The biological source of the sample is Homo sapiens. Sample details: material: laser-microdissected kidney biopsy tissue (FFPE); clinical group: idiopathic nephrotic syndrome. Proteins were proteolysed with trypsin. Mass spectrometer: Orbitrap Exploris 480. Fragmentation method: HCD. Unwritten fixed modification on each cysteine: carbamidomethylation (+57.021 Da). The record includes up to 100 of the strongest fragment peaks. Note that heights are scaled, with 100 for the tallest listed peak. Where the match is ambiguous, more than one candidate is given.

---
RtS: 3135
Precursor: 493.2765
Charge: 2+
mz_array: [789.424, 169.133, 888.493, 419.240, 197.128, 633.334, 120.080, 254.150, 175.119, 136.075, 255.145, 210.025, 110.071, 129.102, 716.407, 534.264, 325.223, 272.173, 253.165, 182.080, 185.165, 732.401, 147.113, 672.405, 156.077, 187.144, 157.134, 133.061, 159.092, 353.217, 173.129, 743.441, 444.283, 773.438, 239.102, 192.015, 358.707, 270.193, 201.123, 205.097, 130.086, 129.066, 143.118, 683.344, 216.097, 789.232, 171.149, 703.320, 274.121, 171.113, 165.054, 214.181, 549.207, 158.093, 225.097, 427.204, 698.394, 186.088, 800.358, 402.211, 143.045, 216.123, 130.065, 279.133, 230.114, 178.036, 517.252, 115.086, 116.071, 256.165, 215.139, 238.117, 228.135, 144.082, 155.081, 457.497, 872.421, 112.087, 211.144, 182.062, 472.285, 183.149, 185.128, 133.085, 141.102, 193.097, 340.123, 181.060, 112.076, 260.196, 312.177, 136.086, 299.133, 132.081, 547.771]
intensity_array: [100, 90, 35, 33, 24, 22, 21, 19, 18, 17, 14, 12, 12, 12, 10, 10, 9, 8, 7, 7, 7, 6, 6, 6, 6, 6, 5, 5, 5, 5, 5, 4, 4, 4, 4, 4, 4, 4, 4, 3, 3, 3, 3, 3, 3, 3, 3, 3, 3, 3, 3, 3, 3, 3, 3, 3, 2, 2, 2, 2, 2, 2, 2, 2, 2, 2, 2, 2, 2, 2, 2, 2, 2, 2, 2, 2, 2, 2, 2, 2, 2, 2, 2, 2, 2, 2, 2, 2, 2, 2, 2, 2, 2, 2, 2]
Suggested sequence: PVGVVDFPR - 99%
Modifications: none | Theoretical neutral mass: 984.5393 Da | Source protein: N-acyl-aromatic-L-amino acid amidohydrolase (carboxylate-forming) (ACY3, Q96HD9) | Protein positions: 225-233 | Organism: Homo sapiens | Neutral mass: 984.538 Da | Residues whose order the peaks leave open: none
Ions assigned: imm. R-NH3 = 112.09 | imm. F = 120.08 | y1-NH3 = 158.09 | a2 = 169.13 | y1 = 175.12 | b2 = 197.13 | b3 = 254.15 | y2-NH3 = 255.15 | internal VGV = 256.17 | y2 = 272.17 | a4 = 325.22 | b4 = 353.22 | y3-NH3 = 402.21 | y3 = 419.24 | y4 = 534.26 | y5 = 633.33 | y6 = 732.40 | y7 = 789.42 | y8 = 888.49